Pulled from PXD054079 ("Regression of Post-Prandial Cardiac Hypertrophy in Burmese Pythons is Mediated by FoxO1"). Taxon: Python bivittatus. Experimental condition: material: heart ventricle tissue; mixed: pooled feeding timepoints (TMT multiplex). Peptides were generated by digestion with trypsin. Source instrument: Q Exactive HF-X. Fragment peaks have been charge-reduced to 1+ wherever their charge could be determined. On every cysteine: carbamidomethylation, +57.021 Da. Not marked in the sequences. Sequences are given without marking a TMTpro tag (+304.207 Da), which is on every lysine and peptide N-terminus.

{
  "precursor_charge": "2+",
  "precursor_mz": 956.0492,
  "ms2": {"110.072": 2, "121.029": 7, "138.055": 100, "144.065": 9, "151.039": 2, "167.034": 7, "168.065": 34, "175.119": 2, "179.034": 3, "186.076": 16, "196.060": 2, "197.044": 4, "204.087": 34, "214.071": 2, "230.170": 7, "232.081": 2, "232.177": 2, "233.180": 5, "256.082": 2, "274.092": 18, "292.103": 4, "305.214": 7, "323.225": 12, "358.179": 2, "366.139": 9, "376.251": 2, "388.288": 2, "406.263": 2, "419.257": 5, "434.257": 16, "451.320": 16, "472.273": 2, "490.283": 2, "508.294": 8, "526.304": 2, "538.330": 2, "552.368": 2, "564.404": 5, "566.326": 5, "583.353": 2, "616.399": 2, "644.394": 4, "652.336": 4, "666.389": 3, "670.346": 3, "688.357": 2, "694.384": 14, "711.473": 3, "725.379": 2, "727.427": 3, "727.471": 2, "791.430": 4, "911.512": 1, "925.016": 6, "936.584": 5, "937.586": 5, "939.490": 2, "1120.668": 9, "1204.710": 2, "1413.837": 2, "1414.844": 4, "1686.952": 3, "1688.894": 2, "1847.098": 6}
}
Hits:
1) EPLM(+15.99)PSPQFIK - 90%
Modified residues: oxidation on M4
Monoisotopic mass: 1910.0833 Da
Precursor mass error: +0.3 ppm
Backbone bonds with an ion: 7 of 10
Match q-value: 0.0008
Source protein: Mitochondrial import receptor subunit TOM70 (TOMM70, A0A9F2NIE4)
Position in protein: 227-237
Taxon: Python bivittatus
Precursor neutral mass: 1910.084 Da
Order not fixed by the main ion series: P2-L3, P5-S6, P7-Q8
Fragment annotation:
ion	m/z
whole tag	305.214
a1	406.263
b1	434.257
y1	451.320
y2	564.404
a3	616.399
b3	644.394
y3	711.473
b4-CH4SO	727.427
b4	791.430
b6-CH4SO	911.512
y5	936.584
y5 M+1	937.586
y7	1120.668
y10-CH4SO	1413.837